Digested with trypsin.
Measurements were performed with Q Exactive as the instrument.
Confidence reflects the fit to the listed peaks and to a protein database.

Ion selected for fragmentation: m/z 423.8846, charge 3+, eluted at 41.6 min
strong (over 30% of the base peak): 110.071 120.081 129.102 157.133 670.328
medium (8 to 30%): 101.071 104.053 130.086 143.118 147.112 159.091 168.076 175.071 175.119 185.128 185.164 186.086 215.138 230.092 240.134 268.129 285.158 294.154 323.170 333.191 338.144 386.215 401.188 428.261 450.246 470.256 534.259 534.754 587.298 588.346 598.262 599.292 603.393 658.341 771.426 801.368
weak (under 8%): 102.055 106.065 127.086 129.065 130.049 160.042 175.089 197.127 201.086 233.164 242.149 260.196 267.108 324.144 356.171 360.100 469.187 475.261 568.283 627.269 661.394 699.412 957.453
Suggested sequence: ALQGVMAEHWK, probability 99%
Chemical formula: C57H88N16O15S | Mass error: -1.3 ppm | Share of listed intensity explained: 55% | Bond coverage: 7 of 10 | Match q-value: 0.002 | Observed mass: 1268.632 Da
Peaks accounted for: 157.133 is a2+, 129.102 is y1-H2O+, 110.071 is immonium H, 670.328 is y5+, 801.368 is y6+, 101.071 is immonium Q, 104.053 is immonium M, 333.191 is y2+, 185.128 is b2+, 159.091 is immonium W, 147.112 is y1+, 338.144 is int(AEH), 534.754 is y9-NH3++, 599.292 is y4+, 401.188 is y6++, 186.086 is int(QG), 130.086 is y1-NH3+, 534.259 is y9-H2O++, 267.108 is int(EH), 324.144 is int(HW), 201.086 is int(AE), 469.187 is int(MAEH), 102.055 is immonium E, 957.453 is y8+, 242.149 is int(LQ)